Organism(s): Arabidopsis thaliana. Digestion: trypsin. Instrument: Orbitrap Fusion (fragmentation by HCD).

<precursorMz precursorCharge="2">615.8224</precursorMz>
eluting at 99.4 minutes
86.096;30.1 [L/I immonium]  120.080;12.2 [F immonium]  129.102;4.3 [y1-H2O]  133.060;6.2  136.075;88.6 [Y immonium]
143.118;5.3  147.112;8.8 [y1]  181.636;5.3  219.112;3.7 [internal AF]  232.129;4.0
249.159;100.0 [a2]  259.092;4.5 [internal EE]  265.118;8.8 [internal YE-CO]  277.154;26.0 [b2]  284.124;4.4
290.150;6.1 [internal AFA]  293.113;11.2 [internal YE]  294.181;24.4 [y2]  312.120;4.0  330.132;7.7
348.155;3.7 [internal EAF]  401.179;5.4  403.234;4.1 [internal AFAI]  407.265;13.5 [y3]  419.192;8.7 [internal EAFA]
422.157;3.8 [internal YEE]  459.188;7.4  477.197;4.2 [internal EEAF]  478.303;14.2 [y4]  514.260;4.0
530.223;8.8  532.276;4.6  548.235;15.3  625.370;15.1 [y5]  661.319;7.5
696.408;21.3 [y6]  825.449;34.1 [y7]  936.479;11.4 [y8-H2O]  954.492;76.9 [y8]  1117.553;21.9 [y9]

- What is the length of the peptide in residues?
  A total of 10 residues.

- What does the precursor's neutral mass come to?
  Multiplying (m/z − 1.00728) by 2 gives a neutral mass of 1229.630 Da.

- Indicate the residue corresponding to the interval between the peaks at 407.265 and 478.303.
  The residue matching the gap of 71.038 is alanine (A), residue mass 71.037.

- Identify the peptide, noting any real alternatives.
  LYEEAFAIFK
Posterior probability: 99%
Also possible: n/a